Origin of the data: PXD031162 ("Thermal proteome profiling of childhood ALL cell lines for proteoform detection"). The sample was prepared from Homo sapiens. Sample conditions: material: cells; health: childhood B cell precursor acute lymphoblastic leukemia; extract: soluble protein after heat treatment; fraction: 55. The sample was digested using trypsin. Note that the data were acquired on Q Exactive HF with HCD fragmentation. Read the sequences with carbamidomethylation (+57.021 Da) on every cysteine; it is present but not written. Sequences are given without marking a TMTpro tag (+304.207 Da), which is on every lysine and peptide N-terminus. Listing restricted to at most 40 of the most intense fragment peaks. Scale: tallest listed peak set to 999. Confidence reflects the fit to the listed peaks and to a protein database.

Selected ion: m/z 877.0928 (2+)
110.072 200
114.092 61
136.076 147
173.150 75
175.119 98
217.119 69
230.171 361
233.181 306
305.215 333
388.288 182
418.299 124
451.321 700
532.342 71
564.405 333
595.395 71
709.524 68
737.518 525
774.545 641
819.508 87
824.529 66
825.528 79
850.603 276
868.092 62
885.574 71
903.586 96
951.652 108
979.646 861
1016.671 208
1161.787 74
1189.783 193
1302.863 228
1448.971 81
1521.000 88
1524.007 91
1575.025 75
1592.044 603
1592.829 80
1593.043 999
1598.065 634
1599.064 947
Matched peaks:
451.32: y1+
564.41: y2+
774.55: y4+
903.59: y5+
1016.67: y6+
737.52: b1+
850.60: b2+
979.65: b3+
1189.78: b5+
595.40: b5++
1302.86: b6+
885.57: y5-H2O+
709.52: a1+
951.65: a3+
1161.79: a5+
868.09: precursor-H2O++
305.22: whole tag
Sequence: KLEPILK (prob. 0.95)
Elemental formula: C64[13C]21H148N12[15N]6O19
Explained intensity: 47%
Backbone bonds with an ion: 5 of 6
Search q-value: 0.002
Source protein: Axin interactor, dorsalization-associated protein (AIDA, Q96BJ3)
Protein positions: 93-99
Taxon: Homo sapiens
Order not shown by the fragments: P4-I5